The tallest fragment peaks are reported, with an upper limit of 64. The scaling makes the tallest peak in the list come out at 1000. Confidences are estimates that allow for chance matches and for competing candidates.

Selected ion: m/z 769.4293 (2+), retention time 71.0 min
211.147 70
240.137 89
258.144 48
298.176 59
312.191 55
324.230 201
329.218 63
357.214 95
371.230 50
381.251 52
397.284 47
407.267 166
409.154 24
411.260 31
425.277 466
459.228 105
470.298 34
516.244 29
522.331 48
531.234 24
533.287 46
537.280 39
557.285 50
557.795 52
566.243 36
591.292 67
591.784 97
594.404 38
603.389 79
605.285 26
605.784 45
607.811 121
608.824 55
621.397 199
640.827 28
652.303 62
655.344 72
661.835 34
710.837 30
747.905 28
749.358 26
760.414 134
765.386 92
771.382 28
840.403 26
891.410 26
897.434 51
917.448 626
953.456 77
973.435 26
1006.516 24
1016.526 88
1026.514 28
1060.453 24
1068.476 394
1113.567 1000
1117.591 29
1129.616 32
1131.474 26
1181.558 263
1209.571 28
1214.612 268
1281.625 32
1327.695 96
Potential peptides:
  PLLTPVPASENPFR	0.99
Chemical formula: C71H112N18O20; Calculated monoisotopic mass: 1536.8300 Da; Mass error: +9.1 ppm; Share of listed intensity explained: 63%; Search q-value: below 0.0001; From protein: Guanine nucleotide-binding protein G(I)/G(S)/G(O) subunit gamma-2 (GNG2, P59768); Position in protein: 49-62; Organism: Homo sapiens; Neutral mass: 1536.844 Da; Order not fixed by the main ion series: P1-L2, P7-A8, S9-E10, N11-R14
Peak annotations:
b2	211.147
TPV internal	298.176
LTP internal	312.191
b3	324.230
a4	397.284
b4-H2O	407.267
LTPV internal	411.260
b4	425.277
y8 2+	459.228
b5	522.331
y4	533.287
y10 2+	557.285
b6-H2O	603.389
y11 2+	607.811
b6	621.397
y12-H2O 2+	655.344
y6	749.358
parent-H2O 2+	760.414
y8	917.448
y9	1016.526
y10	1113.567
y11	1214.612
y12	1327.695

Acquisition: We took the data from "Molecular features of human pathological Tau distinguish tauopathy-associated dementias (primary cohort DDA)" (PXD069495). The sample was obtained from Homo sapiens. Sample conditions: material: cerebral cortex; clinical group: chronic traumatic encephalopathy; extract: sarkosyl-insoluble fraction. Enzyme used for proteolysis: trypsin. Source instrument: timsTOF Pro.